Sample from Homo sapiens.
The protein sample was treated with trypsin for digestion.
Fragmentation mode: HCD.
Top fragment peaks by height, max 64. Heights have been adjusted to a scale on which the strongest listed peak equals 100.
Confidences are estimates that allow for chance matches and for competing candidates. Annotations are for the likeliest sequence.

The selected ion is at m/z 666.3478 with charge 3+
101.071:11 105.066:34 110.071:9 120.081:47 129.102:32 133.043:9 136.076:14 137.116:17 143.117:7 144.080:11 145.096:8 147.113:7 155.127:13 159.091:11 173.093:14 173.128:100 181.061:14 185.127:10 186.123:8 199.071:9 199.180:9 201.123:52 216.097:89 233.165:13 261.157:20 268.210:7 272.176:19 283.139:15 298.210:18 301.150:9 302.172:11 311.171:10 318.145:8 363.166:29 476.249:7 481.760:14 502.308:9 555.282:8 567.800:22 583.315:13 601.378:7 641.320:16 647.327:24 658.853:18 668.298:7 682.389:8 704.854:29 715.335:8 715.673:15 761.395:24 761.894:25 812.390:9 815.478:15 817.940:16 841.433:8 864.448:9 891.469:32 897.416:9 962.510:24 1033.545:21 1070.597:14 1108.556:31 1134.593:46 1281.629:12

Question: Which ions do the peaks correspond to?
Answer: {"147.113": "y1", "261.157": "y2", "864.448": "y7", "1108.556": "y9", "704.854": "y12^2", "817.940": "y14^2", "891.469": "y15^2", "216.097": "b2", "363.166": "b3", "476.249": "b4", "129.102": "y1-18", "199.071": "b2-17", "301.150": "internal-N(deam)GK", "101.071": "Q immonium", "110.071": "H immonium", "120.081": "F immonium", "136.076": "Y immonium"}

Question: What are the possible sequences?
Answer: {"SQFLIN(deam)GKPFYFHGVNK": "almost certain, 98%"}

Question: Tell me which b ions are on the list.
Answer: b2, b3 and b4.

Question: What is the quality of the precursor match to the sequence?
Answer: The calculated m/z is 666.3475, so the error is +0.4 ppm.

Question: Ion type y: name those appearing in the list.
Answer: y1, y2, y7, y9, y12, y14 and y15.

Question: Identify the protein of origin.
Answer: Beta-glucuronidase (GUSB, P08236), residues 334 to 350.